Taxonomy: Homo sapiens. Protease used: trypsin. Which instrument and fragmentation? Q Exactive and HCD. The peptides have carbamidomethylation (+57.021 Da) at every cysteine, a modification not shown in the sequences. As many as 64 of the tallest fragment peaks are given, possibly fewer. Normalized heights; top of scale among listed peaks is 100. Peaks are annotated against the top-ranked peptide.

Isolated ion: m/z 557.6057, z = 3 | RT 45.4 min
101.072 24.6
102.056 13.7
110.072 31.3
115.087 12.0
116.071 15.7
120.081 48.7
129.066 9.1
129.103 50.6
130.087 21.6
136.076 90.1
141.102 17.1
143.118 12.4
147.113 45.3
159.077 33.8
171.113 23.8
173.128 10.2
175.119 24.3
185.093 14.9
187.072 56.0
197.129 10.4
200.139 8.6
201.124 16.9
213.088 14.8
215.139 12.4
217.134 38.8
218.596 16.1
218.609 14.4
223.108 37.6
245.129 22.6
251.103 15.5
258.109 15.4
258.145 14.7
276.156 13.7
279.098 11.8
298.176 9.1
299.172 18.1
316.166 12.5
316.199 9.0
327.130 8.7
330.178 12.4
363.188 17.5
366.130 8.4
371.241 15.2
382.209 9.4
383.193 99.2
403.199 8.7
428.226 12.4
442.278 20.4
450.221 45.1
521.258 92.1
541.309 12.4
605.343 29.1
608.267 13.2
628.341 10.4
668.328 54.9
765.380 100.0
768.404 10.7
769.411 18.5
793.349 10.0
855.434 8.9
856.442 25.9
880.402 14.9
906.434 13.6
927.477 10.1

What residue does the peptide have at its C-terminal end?
That is lysine (K).

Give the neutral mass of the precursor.
Take the m/z, subtract 1.00728, multiply what remains by 3, and you get 1669.795 Da.

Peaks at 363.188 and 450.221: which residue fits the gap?
The step is 87.033; serine (S) has residue mass 87.032 and matches it.

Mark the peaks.
147.113 y1 +K, 276.156 y2 +E, 363.188 y3 +S, 450.221 y4 +S, 521.258 y5 +A, 668.328 y6 +F, 765.380 y7 +P, 383.193 y7^2, 880.402 y8 +D, 171.113 b2 +IG, 299.172 b3 +Q, 541.309 b4 +K(gg), 628.341 b5 +S, 906.434 b7 +YD, 129.103 y1-18, 130.087 y1-17, 258.145 y2-18, 143.118 a2, 159.077 int(AS), 185.093 int(DP-28), 213.088 int(DP), 217.134 int(PF-28), 223.108 int(SY-28), 245.129 int(PF), 251.103 int(SY), 279.098 int(YD), 316.166 int(PFA), 330.178 int(K(gg)S), 366.130 int(SYD), 403.199 int(PFAS), 428.226 int(GQK(gg)), 608.267 int(K(gg)SYD), 101.072 Imm-Q, 102.056 Imm-E, 120.081 Imm-F, 136.076 Imm-Y

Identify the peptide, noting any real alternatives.
IGQK(gg)SYDPFASSEK 0.99

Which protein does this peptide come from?
Inositol polyphosphate multikinase (IPMK, Q8NFU5), residues 147 to 160.

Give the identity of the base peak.
You are looking at y7 at m/z 765.380, which corresponds to the last 7 residues (PFASSEK), charge 1+.